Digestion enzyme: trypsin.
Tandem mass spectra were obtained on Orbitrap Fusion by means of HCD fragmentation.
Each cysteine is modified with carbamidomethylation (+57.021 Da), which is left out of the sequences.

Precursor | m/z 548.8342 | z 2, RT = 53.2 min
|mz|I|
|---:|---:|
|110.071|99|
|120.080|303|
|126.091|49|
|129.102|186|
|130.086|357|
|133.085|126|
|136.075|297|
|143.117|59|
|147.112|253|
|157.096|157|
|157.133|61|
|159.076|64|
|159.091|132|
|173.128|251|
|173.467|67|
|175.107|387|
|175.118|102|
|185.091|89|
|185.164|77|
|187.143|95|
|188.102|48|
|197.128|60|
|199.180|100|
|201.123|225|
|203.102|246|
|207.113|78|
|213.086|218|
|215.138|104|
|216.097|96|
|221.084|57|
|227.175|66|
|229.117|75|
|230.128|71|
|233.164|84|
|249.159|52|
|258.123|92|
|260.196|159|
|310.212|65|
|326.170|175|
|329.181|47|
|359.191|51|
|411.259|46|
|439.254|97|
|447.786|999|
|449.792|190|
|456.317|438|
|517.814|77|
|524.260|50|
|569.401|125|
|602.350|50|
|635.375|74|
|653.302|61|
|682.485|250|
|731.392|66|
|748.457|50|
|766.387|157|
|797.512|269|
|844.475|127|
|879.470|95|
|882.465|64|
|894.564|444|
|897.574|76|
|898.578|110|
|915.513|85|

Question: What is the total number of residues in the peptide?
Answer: A total of 10 residues.

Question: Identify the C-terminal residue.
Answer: The residue is lysine (K).

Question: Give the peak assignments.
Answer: 447.786: y_8++, 894.564: y_8, 456.317: y_4, 175.107: a_2, 130.086: y_1-NH3, 797.512: y_7, 147.112: y_1, 682.485: y_6, 203.102: b_2, 201.123: int DL-CO, 213.086: int PD, 129.102: y_1-H2O, 326.170: int PDL, 260.196: y_2, 569.401: y_5, 199.180: int LL-CO, 439.254: int PDLL, 185.091: b_2-H2O, 229.117: int DL, 635.375: int PDLLPV, 227.175: int LL, 310.212: int LPV, 197.128: int PV

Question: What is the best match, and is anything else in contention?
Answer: TTPDLLPVLK, 99%

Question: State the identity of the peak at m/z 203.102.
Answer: The ion b_2 gives the peak at m/z 203.102; it corresponds to the first 2 residues (TT), charge 1+.

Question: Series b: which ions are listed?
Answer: b2.

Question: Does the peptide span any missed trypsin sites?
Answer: None present.

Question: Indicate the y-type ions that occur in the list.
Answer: y1, y2, y4, y5, y6, y7 and y8.